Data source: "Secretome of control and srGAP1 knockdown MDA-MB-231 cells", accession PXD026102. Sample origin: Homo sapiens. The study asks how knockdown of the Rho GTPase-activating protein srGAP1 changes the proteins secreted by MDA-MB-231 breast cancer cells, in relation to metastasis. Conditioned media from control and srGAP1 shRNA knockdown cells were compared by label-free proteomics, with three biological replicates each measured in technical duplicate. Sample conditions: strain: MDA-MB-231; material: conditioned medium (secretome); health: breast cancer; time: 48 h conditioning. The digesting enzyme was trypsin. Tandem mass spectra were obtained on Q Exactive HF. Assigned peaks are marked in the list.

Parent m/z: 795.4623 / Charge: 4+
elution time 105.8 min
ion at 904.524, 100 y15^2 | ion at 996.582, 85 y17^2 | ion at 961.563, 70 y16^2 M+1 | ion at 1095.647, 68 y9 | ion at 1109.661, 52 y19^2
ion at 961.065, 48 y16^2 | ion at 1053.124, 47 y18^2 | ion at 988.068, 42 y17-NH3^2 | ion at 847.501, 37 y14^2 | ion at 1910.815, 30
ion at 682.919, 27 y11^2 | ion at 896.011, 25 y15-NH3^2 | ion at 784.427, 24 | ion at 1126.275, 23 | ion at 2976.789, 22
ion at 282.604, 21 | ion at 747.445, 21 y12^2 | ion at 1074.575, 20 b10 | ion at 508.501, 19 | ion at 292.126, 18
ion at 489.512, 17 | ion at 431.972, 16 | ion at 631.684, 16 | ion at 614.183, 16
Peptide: TIQEVAGYVLIALNTVERIPLENLQIIR, 90%
Chemical formula: C144H244N38O42
Calculated monoisotopic mass: 3177.8125 Da
Mass error: +2.4 ppm
Bond coverage: 9 of 27
From protein: Epidermal growth factor receptor (EGFR, P00533)
Taxon: Homo sapiens
Neutral mass: 3177.820 Da
Order taken from the database: T1-V9, T15-V16, R18-I19, P20-R28